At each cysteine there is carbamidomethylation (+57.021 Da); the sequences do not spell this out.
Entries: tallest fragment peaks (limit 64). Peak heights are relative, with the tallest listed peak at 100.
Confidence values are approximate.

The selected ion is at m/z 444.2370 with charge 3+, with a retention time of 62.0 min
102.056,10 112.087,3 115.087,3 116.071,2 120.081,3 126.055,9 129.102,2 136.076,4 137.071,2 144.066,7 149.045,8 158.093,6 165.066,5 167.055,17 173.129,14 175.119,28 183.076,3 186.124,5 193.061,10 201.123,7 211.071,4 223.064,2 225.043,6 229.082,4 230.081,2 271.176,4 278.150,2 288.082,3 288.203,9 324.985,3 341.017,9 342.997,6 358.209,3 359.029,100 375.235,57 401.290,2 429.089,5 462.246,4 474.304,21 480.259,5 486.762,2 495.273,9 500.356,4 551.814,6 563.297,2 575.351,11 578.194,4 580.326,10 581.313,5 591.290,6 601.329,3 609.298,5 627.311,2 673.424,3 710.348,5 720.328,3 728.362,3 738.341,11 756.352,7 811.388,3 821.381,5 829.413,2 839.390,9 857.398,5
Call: (ac)-EGIREETVSLR (confidence 85%)
Modified residues: acetylation on the N-terminus
Theoretical neutral mass: 1329.6888 Da
Precursor error: +0.2 ppm
Share of listed intensity explained: 50%
Backbone bonds with an ion: 9 of 10
Protein: Proteasome subunit beta type-1 (PSMB1, P20618)
Protein positions: 229-239
Organism: Homo sapiens
Precursor neutral mass: 1329.689 Da
Fragment matches:
ion	m/z
y(1)	175.119
y(2)	288.203
y(3)	375.235
y(4)	474.304
y(5)	575.351
y(8)²⁺	495.273
y(9)²⁺	551.814
y(10)²⁺	580.326
b(2)	229.082
b(5)	627.311
b(6)	756.352
b(7)	857.398
y(1)-NH3	158.093
y(2)-NH3	271.176
y(3)-NH3	358.209
y(8)-NH3²⁺	486.762
b(2)-H2O	211.071
b(4)-H2O	480.259
b(5)-H2O	609.298
b(6)-H2O	738.341
b(7)-H2O	839.390
a(1)	144.066
a(6)	728.362
internal TV-CO	173.129
internal TV	201.123
imm(E)	102.056
imm(R-NH3)	112.087

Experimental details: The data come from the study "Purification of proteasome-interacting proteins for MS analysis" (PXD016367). The sample was obtained from Homo sapiens. The sample: strain: HCT116; material: cells; genotype: PSMD6-EGFP-3xFLAG knock-in (homozygous); treatment: formaldehyde cross-linking 0.2%; extract: anti-FLAG pull-down, FLAG peptide elution. The protease here was trypsin. Fragmentation by HCD; spectra measured on Q Exactive.